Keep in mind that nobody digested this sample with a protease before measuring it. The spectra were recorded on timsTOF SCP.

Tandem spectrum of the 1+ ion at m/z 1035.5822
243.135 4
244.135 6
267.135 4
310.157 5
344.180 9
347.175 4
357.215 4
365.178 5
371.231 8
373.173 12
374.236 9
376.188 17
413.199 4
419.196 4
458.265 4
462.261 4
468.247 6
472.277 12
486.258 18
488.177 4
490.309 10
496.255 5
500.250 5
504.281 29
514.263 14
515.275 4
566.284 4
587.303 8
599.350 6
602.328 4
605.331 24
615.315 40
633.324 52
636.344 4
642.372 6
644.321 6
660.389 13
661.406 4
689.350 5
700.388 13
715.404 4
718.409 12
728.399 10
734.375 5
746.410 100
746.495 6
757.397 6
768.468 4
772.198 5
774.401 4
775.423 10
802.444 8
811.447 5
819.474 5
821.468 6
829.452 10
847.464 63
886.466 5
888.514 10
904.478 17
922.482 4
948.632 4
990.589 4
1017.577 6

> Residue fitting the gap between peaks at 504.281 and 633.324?
They sit 129.043 apart, and that matches glutamate (E) (residue mass 129.043).

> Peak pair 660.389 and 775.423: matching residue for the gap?
Spacing 115.034 -> aspartate (D), residue mass 115.027.

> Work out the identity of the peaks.
b_6 (746.410) | b_7 (847.464) | b_5 (633.324) | b_5-H2O (615.315) | b_4 (504.281) | a_5 (605.331) | internal-LDKE (486.258) | b_8 (904.478) | b_3 (376.188) | y_6 (660.389) | internal-DKE (373.173) | a_6 (718.409) | internal-KELT (472.277) | b_6-H2O (728.399) | b_7-H2O (829.452) | y_7 (775.423) | y_8 (888.514) | internal-ELT (344.180) | internal-KEL (371.231) | y_6-H2O (642.372) | parent-H2O (1017.577) | a_7 (819.474) | b_8-H2O (886.466) | internal-LDK (357.215) | internal-EL (243.135)

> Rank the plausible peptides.
FLDKELTGL (high)

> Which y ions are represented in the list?
y6, y7 and y8.